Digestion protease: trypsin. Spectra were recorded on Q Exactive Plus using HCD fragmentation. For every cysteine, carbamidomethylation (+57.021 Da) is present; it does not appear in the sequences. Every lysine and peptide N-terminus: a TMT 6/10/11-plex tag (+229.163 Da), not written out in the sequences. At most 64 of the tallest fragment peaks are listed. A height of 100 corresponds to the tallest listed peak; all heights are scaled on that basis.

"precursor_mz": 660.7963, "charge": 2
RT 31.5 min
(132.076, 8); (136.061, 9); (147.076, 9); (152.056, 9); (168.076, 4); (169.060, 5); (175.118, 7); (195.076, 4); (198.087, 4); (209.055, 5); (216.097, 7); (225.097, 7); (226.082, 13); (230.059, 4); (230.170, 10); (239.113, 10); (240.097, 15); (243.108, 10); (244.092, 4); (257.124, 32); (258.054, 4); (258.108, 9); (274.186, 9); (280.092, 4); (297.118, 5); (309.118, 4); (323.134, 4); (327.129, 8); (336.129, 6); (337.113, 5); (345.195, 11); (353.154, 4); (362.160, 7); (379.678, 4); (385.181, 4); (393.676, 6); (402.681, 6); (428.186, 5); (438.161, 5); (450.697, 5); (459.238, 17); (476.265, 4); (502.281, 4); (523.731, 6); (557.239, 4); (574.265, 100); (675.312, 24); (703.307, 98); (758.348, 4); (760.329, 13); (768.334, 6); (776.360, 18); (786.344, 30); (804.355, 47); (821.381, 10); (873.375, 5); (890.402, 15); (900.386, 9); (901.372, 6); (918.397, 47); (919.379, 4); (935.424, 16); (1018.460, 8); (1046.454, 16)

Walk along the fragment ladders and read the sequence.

Charge 2+ and m/z 660.7963 put the neutral mass of the precursor at 1319.578 Da.

b ladder, starting at 1.007 for a proton, read from the N-terminus:
b1 345.195: +344.188 = D with the terminal +229.16
b2 459.238: +114.043 = N
b3 574.265: +115.027 = D
b4 703.307: +129.042 = E
b5 804.355: +101.048 = T
b6 918.397: +114.042 = N
b7 1046.454: +128.057 = Q
The last b ion falls 256.12 short of MH+ minus water, which corresponds to possibly Q + Q

From these steps alone: DNDETNQ[256.12].

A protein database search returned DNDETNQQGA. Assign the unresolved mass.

256.12 Da is QGA, whose residues add up to 256.117.
Calculated mass 1319.579 Da; observed 1319.578 Da.

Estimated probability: 99%
Explained peaks: 147.076 = y(2), 345.195 = b(1), 459.238 = b(2), 574.265 = b(3), 703.307 = b(4), 804.355 = b(5), 918.397 = b(6), 1046.454 = b(7), 257.124 = y(3)-H2O, 258.108 = y(3)-NH3, 385.181 = y(4)-H2O, 557.239 = b(3)-NH3, 786.344 = b(5)-H2O, 900.386 = b(6)-H2O, 901.372 = b(6)-NH3, 675.312 = a(4), 776.360 = a(5), 890.402 = a(6), 1018.460 = a(7), 198.087 = int TN-H2O, 216.097 = int TN, 243.108 = int NQ, 428.186 = int NQQG, 230.170 = whole tag